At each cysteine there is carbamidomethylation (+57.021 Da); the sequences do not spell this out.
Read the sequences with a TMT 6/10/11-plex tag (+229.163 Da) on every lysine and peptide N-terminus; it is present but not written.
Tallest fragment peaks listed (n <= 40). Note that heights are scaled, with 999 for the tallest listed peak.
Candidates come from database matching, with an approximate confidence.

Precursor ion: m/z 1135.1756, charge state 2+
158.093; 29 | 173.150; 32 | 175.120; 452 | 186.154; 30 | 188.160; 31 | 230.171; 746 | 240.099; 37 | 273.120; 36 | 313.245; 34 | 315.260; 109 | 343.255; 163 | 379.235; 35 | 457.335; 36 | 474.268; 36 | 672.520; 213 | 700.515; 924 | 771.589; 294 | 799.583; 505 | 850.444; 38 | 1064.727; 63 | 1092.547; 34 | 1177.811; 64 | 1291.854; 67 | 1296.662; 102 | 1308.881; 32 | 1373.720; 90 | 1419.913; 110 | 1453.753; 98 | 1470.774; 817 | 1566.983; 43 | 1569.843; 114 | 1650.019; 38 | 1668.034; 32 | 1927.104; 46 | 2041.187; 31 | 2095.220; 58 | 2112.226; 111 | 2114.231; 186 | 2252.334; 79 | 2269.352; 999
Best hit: LKVPPAINQFTQALDR, probability 99%
Modifications: only the fixed ones
Molecular formula: C98[13C]8H175N25[15N]2O27
Theoretical neutral mass: 2268.3360 Da
Matched intensity: 89%
Backbone bonds with an ion: 12 of 15
Protein's organism: Homo sapiens
Peak annotations:
158.093; 29 = y1-NH3 | 173.150; 32 = none | 175.120; 452 = y1 | 186.154; 30 = none | 188.160; 31 = none | 230.171; 746 = whole tag | 240.099; 37 = none | 273.120; 36 = y2-NH3 | 313.245; 34 = none | 315.260; 109 = a1 | 343.255; 163 = b1 | 379.235; 35 = internal PPAI | 457.335; 36 = internal KV | 474.268; 36 = y4 | 672.520; 213 = a2 | 700.515; 924 = b2 | 771.589; 294 = a3 | 799.583; 505 = b3 | 850.444; 38 = y7 | 1064.727; 63 = b6 | 1092.547; 34 = y9 | 1177.811; 64 = b7 | 1291.854; 67 = b8 | 1296.662; 102 = none | 1308.881; 32 = none | 1373.720; 90 = y12 | 1419.913; 110 = b9 | 1453.753; 98 = y13-NH3 | 1470.774; 817 = y13 | 1566.983; 43 = b10 | 1569.843; 114 = y14 | 1650.019; 38 = b11-H2O | 1668.034; 32 = b11 | 1927.104; 46 = y15 | 2041.187; 31 = none | 2095.220; 58 = none | 2112.226; 111 = none | 2114.231; 186 = none | 2252.334; 79 = none | 2269.352; 999 = p

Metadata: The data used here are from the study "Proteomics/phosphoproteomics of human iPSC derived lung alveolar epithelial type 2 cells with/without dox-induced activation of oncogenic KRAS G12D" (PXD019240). Source organism: Homo sapiens. Sample details: strain: iPSC line with NKX2-1 GFP and SFTPC tdTomato reporters; material: iPSC-derived alveolar epithelial type 2 cells; genotype: doxycycline-inducible KRAS G12D in AAVS1; extract: whole proteome; tmt mix: doxycycline vs vehicle. enzyme=trypsin. Which instrument? Q Exactive HF-X. Where isotope peaks gave a fragment's charge, it was converted to its singly charged m/z.